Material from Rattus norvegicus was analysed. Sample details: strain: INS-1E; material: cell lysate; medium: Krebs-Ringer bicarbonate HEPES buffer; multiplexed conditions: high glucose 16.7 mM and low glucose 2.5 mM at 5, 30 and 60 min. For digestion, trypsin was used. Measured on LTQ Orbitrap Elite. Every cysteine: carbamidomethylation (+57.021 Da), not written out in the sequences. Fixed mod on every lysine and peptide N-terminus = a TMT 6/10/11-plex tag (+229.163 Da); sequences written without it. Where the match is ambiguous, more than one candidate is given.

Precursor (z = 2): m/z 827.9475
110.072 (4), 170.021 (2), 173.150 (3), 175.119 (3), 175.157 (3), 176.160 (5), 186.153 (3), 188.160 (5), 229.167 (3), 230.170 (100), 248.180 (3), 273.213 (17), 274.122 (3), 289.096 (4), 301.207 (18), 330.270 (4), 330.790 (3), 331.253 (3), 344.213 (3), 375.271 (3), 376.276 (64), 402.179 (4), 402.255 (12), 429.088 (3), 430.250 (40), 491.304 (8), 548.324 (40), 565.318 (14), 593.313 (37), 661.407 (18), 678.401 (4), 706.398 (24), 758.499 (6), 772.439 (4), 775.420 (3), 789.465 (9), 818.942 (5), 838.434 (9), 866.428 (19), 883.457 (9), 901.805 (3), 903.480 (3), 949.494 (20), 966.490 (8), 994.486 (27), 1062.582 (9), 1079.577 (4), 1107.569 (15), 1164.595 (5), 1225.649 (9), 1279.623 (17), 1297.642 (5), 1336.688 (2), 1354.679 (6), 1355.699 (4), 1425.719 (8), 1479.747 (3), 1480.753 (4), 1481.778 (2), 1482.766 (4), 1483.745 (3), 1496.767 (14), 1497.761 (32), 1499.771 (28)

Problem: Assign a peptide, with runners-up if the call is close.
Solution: {"AEYLCQIGDK": 0.99}

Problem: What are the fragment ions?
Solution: whole tag at 230.170, a(1) at 273.213, internal-LC at 274.122, internal-CQ at 289.096, b(1) at 301.207, y(1) at 376.276, internal-LCQ at 402.179, a(2) at 402.255, b(2) at 430.250, y(2) at 491.304, y(3) at 548.324, a(3) at 565.318, b(3) at 593.313, y(4) at 661.407, a(4) at 678.401, b(4) at 706.398, y(5)-NH3 at 772.439, y(5) at 789.465, p-H2O^2 at 818.942, a(5) at 838.434, b(5) at 866.428, y(6) at 949.494, a(6) at 966.490, b(6) at 994.486, y(7) at 1062.582, a(7) at 1079.577, b(7) at 1107.569, b(8) at 1164.595, y(8) at 1225.649, b(9) at 1279.623, y(9)-H2O at 1336.688, y(9) at 1354.679